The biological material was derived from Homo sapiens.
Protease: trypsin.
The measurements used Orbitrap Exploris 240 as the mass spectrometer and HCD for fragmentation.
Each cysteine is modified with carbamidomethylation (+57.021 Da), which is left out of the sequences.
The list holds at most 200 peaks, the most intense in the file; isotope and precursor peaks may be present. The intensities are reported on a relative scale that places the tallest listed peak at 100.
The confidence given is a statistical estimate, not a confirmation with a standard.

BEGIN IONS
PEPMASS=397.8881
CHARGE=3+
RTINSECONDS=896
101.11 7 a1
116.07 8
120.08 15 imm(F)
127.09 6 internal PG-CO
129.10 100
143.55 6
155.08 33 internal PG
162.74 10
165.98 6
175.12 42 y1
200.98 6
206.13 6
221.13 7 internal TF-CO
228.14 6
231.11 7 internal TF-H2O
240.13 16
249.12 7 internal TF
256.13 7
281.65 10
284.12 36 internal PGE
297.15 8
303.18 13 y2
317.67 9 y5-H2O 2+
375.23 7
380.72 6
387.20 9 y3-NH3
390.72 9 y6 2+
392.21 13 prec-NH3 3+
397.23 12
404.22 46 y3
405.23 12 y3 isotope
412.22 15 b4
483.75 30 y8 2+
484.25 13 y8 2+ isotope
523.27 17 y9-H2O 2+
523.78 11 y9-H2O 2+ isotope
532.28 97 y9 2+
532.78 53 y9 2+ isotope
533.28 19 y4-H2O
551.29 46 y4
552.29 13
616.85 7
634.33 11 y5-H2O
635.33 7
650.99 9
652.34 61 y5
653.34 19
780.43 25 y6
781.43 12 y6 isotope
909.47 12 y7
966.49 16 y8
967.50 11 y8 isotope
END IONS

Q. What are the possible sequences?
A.
- KPGEKTFTQR | 99%

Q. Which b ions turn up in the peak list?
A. b4.